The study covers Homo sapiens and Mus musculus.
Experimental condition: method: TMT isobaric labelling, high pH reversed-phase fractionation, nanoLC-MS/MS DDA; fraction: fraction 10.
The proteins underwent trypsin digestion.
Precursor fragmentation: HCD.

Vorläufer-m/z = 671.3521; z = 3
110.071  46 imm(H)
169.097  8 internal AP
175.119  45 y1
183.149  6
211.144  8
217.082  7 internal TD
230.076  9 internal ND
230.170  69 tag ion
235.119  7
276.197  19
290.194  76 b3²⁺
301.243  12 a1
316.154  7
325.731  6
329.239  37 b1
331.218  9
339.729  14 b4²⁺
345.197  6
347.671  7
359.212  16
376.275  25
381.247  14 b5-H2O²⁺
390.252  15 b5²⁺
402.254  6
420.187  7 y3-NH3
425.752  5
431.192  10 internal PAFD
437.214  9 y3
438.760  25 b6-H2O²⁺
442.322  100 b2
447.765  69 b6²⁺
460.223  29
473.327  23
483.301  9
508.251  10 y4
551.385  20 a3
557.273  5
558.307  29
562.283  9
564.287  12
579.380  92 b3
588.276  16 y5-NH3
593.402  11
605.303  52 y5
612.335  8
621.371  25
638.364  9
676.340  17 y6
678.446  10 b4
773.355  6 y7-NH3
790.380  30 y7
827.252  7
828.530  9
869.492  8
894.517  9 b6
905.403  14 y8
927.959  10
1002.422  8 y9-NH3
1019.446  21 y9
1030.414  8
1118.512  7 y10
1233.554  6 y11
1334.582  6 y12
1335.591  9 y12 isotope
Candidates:
* [TMT6plex]-VLHVTDVNDNAPAFDR	99%
Modifications: a TMT 6/10/11-plex tag on the N-terminus | Molecular formula: C85[13C]4H139N24[15N]O28 | Cleavages seen: 14 of 15 | Precursor neutral mass: 2011.034 Da | Cleavage: one end was not made by the enzyme